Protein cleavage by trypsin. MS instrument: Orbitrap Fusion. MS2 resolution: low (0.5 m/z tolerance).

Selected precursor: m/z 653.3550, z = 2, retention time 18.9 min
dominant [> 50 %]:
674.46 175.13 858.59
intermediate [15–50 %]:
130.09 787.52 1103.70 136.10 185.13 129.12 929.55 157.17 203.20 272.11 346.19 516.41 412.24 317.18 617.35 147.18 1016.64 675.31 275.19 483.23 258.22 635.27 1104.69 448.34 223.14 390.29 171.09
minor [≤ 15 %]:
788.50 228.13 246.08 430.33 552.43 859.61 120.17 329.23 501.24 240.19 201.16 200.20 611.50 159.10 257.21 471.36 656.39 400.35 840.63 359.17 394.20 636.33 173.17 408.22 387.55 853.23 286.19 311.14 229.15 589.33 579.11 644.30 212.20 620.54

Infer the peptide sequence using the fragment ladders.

Precursor (2+) at m/z 653.3550: neutral mass 1304.695 Da.

y ladder (C-terminus first), start = water + proton (19.018):
y1 147.18: +128.16 = K/Q
y2 275.19: +128.01 = K/Q
y3 346.19: +71.00 = A
y5 516.41: +170.22 = tentatively A + V, or G + L/I, order unknown
y6 617.35: +100.94 = T
y7 674.46: +57.11 = G
y8 787.52: +113.06 = L/I
y9 858.59: +71.07 = A
y10 929.55: +70.96 = A
y11 1016.64: +87.09 = S
y12 1103.70: +87.06 = S
Between the last y ion and the whole peptide (MH+): 202.00 = tentatively A + M, or D + S, or T + T, order unknown

The b ladder begins at 1.007 (a proton) and is read from the N-terminus:
b2 203.20: +202.19 = tentatively A + M, or D + S, or T + T, order unknown
b(n) 448.34: +245.14 = tentatively M + N, order unknown

The steps fix [202.19 Da]SSAALGT[170.22 Da]A(K/Q)(K/Q), where a mass stands for residues that they leave open. Each L may be isoleucine.

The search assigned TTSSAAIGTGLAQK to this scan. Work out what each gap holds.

202.19 Da is TT, whose residues add up to 202.095.
170.22 Da is GL, whose residues add up to 170.106.
The whole peptide comes to 1304.694 Da, against 1304.695 measured.

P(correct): 0.99
Ions assigned: 147.18 y1, 275.19 y2, 346.19 y3, 516.41 y5, 617.35 y6, 674.46 y7, 787.52 y8, 858.59 y9, 929.55 y10, 1016.64 y11, 1103.70 y12, 552.43 y12^2, 203.20 b2, 448.34 b5, 129.12 y1-H2O, 257.21 y2-H2O, 258.22 y2-NH3, 656.39 y7-H2O, 185.13 b2-H2O, 272.11 b3-H2O, 359.17 b4-H2O, 501.24 b6-H2O, 175.13 a2, 644.30 precursor-H2O^2, 675.31 y7 iso1, 788.50 y8 iso1, 859.61 y9 iso1, 1104.69 y12 iso1